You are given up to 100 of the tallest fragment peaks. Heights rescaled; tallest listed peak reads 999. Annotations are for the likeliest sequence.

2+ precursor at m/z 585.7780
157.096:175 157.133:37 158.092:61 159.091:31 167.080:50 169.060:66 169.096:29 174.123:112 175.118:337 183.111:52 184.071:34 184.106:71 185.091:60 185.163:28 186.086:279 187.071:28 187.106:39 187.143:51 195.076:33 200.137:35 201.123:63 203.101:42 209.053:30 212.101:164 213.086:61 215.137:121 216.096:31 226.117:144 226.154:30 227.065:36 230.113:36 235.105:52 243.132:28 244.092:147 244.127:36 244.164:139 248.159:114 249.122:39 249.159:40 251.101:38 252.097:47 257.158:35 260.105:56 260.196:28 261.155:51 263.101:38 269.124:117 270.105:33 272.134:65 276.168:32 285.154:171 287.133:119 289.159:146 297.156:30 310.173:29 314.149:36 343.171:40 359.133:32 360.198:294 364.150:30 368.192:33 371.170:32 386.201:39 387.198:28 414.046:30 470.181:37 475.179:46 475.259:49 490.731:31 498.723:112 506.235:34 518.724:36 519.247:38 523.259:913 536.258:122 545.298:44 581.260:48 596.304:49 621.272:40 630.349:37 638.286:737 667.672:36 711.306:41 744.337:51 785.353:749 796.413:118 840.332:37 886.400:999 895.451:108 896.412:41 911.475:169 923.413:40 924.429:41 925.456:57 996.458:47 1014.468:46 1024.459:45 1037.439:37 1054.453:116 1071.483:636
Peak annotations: 886.40 -> y7, 523.26 -> y4, 785.35 -> y6, 638.29 -> y5, 1071.48 -> y9, 175.12 -> y1, 360.20 -> y3, 186.09 -> internal-GQ, 157.10 -> b2, 285.15 -> b3, 212.10 -> internal-QT-H2O, 289.16 -> y2, 287.13 -> internal-GQT, 269.12 -> internal-GQT-H2O, 1054.45 -> y9-NH3, 498.72 -> y8-H2O^2+, 272.13 -> y2-NH3, 158.09 -> y1-NH3, 235.11 -> internal-YA, 996.46 -> y8-H2O, 1014.47 -> y8, 343.17 -> y3-NH3, 249.12 -> internal-TF, 386.20 -> b4, 263.10 -> internal-FD, 230.11 -> internal-QT, 257.16 -> a3, 506.24 -> y4-NH3, 368.19 -> b4-H2O, 364.15 -> internal-TFD
Putative peptide: VGQTFDYANR
Match probability: 0.99
Other contenders: nothing close
Mods: none | Elemental formula: C51H75N15O17 | Calculated mass: 1169.5465 Da | Precursor error: -4.3 ppm | Bond coverage: 9 of 9 | Order not shown by the fragments: none

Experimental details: Digestion: trypsin. Setup: Q Exactive, HCD.